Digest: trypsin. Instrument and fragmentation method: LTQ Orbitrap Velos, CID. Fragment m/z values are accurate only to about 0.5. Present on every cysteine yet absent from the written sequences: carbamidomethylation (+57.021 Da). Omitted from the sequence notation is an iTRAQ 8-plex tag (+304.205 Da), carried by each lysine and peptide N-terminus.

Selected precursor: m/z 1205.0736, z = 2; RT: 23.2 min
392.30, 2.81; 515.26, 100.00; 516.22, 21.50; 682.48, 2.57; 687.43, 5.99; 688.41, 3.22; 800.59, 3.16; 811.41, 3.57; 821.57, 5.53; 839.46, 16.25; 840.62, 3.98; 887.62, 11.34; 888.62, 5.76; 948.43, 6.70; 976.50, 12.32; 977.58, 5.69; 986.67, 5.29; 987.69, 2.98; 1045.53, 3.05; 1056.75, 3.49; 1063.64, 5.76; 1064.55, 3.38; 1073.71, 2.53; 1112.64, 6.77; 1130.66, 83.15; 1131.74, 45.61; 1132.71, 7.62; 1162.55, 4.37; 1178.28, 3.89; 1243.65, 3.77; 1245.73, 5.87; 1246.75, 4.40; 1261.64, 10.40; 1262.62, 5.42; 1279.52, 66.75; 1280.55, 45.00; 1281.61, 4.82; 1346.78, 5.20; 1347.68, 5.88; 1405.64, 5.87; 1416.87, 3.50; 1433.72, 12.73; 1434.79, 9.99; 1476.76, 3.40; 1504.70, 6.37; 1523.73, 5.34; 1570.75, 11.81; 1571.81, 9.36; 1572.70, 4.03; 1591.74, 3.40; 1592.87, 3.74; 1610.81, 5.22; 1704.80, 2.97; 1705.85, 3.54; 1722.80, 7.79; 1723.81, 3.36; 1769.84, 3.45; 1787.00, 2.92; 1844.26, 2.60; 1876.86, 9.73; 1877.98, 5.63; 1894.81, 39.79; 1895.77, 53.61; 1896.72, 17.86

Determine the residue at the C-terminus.
R, arginine.

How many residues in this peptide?
Length: 22 residues.

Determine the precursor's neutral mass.
Taking the proton mass 1.00728 off the m/z and then multiplying by 2 gives 2408.133 Da.

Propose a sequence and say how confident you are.
SSSGSEHSTDGSVSLGDGPVSR
Reliability: near certain, 99%
Lower-ranked matches: none in contention

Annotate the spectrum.
392.30: b1; 515.26: y5; 516.22: y5+i; 682.48: a5; 687.43: y7; 688.41: y7+i; 800.59: y8; 811.41: a6; 821.57: b6-H2O; 839.46: b6; 840.62: b6+i; 887.62: y9; 888.62: y9+i; 948.43: a7; 976.50: b7; 977.58: b7+i; 986.67: y10; 987.69: y10+i; 1045.53: b8-H2O; 1063.64: b8; 1064.55: b8+i; 1073.71: y11; 1112.64: y12-H2O; 1130.66: y12; 1131.74: y12+i; 1245.73: y13; 1246.75: y13+i; 1261.64: b10-H2O; 1279.52: b10; 1280.55: b10+i; 1346.78: y14; 1405.64: b12-H2O; 1433.72: y15; 1434.79: y15+i; 1504.70: b13-H2O; 1570.75: y16; 1571.81: y16+i; 1591.74: b14-H2O; 1704.80: b15-H2O; 1705.85: b15-NH3; 1722.80: b15; 1723.81: b15+i; 1769.84: y18-NH3; 1787.00: y18; 1876.86: b17-H2O; 1877.98: b17-H2O+i; 1894.81: b17; 1895.77: b17+i

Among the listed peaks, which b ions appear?
b1, b6, b7, b8, b10, b15 and b17.